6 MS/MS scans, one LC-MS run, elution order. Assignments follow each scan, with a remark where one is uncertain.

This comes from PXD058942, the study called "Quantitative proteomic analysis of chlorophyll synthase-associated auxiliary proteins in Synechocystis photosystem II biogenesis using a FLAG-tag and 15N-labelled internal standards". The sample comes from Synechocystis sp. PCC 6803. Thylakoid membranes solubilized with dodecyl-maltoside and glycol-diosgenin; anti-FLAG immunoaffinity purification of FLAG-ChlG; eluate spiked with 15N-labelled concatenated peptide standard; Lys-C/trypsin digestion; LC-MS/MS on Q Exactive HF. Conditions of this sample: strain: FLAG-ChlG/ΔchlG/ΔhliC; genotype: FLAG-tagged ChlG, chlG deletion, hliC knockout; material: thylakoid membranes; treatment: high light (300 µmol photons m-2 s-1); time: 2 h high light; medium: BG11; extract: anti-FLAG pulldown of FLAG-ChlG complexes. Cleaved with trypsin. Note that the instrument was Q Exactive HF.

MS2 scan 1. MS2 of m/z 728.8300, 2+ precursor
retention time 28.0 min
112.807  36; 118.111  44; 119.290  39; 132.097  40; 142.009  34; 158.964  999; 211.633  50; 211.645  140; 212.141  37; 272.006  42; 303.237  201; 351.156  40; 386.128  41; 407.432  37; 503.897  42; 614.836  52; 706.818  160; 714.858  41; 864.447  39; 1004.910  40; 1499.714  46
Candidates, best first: unidentified

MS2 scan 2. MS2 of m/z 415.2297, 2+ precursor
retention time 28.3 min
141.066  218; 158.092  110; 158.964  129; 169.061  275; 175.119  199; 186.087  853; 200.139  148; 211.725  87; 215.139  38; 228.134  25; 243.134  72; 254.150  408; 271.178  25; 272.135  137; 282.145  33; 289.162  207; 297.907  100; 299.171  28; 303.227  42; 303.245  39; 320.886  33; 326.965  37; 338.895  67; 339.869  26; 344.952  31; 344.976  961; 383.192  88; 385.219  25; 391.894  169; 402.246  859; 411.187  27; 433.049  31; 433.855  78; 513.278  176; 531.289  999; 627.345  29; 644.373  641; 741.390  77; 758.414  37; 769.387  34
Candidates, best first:
- ANIEINR | 98%
Assigned peaks: 158.092 [a_2], 169.061 [b_2-NH3], 175.119 [y_1], 186.087 [b_2], 200.139 [int NI-CO], 215.139 [int IE-CO], 228.134 [int NI], 243.134 [int IE], 271.178 [a_3], 272.135 [y_2-NH3], 282.145 [b_3-NH3], 289.162 [y_2], 299.171 [b_3], 385.219 [y_3-NH3], 402.246 [y_3], 411.187 [b_4-NH3], 513.278 [y_4-H2O], 531.289 [y_4], 627.345 [y_5-NH3], 644.373 [y_5], 741.390 [y_6-NH3], 758.414 [y_6]

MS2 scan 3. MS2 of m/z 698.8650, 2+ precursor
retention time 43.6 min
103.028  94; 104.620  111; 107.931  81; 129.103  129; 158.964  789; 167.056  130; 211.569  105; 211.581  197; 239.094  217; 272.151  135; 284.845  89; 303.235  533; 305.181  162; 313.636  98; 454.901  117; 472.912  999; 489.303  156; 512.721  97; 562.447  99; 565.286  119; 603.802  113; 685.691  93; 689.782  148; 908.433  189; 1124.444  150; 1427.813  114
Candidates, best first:
- VRDFQFDLATGK | 60%
- something unlisted | 40%
Assigned peaks: 129.103 [y_1-H2O], 305.181 [y_3], 489.303 [y_5], 908.433 [b_7]

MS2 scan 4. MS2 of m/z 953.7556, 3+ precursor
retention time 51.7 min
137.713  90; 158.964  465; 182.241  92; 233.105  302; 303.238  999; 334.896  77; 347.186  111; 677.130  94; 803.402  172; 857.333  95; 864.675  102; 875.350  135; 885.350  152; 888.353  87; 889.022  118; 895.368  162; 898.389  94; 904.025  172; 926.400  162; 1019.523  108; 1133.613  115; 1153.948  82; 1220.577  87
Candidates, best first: no reliable match

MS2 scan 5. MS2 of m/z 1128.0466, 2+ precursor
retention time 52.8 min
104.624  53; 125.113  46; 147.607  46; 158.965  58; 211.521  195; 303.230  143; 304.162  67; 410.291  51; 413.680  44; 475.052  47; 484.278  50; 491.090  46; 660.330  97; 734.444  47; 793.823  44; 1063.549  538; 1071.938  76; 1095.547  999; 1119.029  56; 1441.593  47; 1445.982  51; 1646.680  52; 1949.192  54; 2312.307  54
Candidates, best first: none found

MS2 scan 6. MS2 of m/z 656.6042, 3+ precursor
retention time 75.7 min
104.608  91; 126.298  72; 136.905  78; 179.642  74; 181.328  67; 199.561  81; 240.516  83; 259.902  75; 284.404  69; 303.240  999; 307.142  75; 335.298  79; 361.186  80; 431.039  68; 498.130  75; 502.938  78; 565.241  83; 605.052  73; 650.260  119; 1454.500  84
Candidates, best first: unassigned